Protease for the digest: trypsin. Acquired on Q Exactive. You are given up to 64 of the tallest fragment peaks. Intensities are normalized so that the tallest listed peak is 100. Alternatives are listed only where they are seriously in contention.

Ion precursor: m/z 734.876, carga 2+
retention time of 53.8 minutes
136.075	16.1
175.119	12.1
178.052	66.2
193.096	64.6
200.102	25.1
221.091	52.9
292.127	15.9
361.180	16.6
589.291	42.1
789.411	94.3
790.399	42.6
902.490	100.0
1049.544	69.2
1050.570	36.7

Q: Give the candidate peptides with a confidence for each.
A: GYAQFLSILDEGR
Estimated confidence: firm

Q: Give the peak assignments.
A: 175.119 -> y1, 361.180 -> y3, 589.291 -> y5, 789.411 -> y7, 902.490 -> y8, 1049.544 -> y9, 221.091 -> b2, 292.127 -> b3, 193.096 -> a2, 200.102 -> internal AQ, 136.075 -> imm. Y

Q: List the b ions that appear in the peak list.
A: b2 and b3.

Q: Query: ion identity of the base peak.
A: The m/z 902.490 peak is y8, meaning the last 8 residues (LSILDEGR), charge 1+.

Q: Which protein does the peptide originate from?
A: Acyl-CoA dehydrogenase (RAM_40710, A0A9R0P5G8), residues 235 to 247.